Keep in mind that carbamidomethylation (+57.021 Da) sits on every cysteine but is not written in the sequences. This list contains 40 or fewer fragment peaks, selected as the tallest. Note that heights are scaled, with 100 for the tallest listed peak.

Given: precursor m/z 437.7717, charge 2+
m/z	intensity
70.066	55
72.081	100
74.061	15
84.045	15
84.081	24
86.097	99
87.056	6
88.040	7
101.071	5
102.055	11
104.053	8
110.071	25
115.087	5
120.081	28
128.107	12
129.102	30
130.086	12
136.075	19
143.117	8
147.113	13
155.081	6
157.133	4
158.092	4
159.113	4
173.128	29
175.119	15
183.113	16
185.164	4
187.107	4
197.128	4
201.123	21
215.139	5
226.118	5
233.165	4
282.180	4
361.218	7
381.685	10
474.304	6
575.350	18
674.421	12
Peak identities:
m/z 175.119: y1
m/z 361.218: y3
m/z 474.304: y4
m/z 575.350: y5
m/z 674.421: y6
m/z 201.123: b2
m/z 158.092: y1-NH3
m/z 183.113: b2-H2O
m/z 282.180: b3-H2O
m/z 173.128: a2
m/z 159.113: internal VS-CO
m/z 187.107: internal VS
m/z 197.128: internal TI-H2O
m/z 215.139: internal TI
m/z 72.081: imm V
m/z 74.061: imm T
m/z 86.097: imm L/I
Candidate peptides:
- VTVTIVSR 99%
Calculated mass: 873.5284 Da
Bond coverage: 5 of 7
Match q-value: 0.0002
Protein match: Large ribosomal subunit protein uL6 alpha-beta domain-containing protein (PANT1444_LOCUS13911, A0A7S0HTH0)
Position in protein: 34-41
Taxon: Phaeocystis antarctica
Stretches of unproven order: V1-T2, V6-S7

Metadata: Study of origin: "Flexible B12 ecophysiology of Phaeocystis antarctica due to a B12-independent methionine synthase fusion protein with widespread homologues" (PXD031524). In terms of species, the sample is from Phaeocystis antarctica. The protease used was trypsin. Source instrument: Q Exactive.